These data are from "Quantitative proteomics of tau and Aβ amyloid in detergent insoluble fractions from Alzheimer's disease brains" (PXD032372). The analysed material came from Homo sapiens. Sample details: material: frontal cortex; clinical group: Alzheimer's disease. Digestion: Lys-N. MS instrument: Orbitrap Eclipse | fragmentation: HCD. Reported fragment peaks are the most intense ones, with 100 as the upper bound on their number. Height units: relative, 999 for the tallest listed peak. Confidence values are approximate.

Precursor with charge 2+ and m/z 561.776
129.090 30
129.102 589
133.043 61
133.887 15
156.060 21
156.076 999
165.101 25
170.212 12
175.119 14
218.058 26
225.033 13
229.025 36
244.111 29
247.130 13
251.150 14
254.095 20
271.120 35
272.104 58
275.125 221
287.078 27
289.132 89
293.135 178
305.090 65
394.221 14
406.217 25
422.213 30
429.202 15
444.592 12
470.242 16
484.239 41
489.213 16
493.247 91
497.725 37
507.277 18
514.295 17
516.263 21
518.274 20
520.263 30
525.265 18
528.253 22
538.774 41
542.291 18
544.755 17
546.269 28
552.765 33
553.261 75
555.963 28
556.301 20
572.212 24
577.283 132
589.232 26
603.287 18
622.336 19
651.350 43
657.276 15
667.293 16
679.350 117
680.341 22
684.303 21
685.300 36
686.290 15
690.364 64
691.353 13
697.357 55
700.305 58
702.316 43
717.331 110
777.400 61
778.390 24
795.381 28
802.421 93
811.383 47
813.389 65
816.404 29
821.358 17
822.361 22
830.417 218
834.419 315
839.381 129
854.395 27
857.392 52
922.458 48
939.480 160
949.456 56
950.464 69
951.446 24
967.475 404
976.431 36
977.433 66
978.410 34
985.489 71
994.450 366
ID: KC(+57.02)GSLGNIHH
Estimated confidence: 0.99
Alternatives: nothing close
Monoisotopic mass: 1121.5400 Da
Intensity explained: 65%
Backbone bonds with an ion: 9 of 9
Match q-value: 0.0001
Protein: Microtubule-associated protein tau (MAPT, P10636)
Taxon: Homo sapiens
Residues the ladder does not order: none
Labelled peaks:
156.076: y1 +H
293.135: y2 +H
406.217: y3 +I
520.263: y4 +N
577.283: y5 +G
690.364: y6 +L
777.400: y7 +S
834.419: y8 +G
994.450: y9 +C(+57.02)
497.725: y9(2+)
289.132: b2 +KC(+57.02)
546.269: b5 +GSL
603.287: b6 +G
717.331: b7 +N
830.417: b8 +I
967.475: b9 +H
484.239: b9(2+)
275.125: y2-H2O
816.404: y8-H2O
976.431: y9-H2O
489.213: y9-NH3(2+)
271.120: b2-H2O
272.104: b2-NH3
528.253: b5-H2O
700.305: b7-NH3
813.389: b8-NH3
949.456: b9-H2O
518.274: a5
802.421: a8
939.480: a9
552.765: precursor-H2O(2+)
553.261: precursor-NH3(2+)
218.058: internal-C(+57.02)G
251.150: internal-IH
287.078: internal-C(+57.02)GS-H2O
305.090: internal-C(+57.02)GS
422.213: internal-GNIH
133.043: imm. C(cam)